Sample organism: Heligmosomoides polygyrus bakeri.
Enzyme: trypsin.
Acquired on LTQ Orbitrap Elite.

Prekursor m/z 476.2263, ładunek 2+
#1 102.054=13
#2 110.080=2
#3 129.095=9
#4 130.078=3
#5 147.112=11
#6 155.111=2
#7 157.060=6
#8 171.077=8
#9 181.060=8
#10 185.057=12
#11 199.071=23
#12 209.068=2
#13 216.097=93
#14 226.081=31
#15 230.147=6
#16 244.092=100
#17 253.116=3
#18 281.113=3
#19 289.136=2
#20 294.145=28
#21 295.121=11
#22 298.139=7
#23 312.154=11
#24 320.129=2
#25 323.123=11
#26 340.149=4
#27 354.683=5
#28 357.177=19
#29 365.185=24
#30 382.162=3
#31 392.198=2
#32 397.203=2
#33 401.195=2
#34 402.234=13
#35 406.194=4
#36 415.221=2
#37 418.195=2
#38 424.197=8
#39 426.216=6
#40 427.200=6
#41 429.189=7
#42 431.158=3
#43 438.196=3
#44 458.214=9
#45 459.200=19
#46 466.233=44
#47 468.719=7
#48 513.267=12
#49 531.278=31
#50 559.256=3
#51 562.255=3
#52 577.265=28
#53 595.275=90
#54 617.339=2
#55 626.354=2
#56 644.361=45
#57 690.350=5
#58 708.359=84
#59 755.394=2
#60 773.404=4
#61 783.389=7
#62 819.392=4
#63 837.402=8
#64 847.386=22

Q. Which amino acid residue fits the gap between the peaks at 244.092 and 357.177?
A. The gap amounts to 113.085; the matching residue is leucine or isoleucine (L/I) at residue mass 113.084.

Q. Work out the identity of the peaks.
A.
b2+	244.092
a2+	216.097
y5+	595.275
y6+	708.359
y6-CH4SO+	644.361
y4+	466.233
y5-CH4SO+	531.278
b2-H2O+	226.081
y2+	294.145
y5-H2O+	577.265
y3+	365.185
b3+	357.177
immonium E	102.054
y4-CH4SO+	402.234
y1+	147.112
y7+	837.402
y5++	298.139
y6-H2O+	690.350
y6++	354.683
b3-NH3+	340.149
y7-CH4SO+	773.404
y7-H2O+	819.392
y5-H2O++	289.136
int. IETA	415.221
int. TAM[Oxidation]	320.129

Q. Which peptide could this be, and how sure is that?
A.
1) NEIETAM[Oxidation]K: near certain

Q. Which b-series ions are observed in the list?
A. b2 and b3.

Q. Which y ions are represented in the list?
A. y1, y2, y3, y4, y5, y6 and y7.

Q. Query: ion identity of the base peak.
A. m/z 244.092 is identified as b2+, representing the first 2 residues (NE), charge 1+.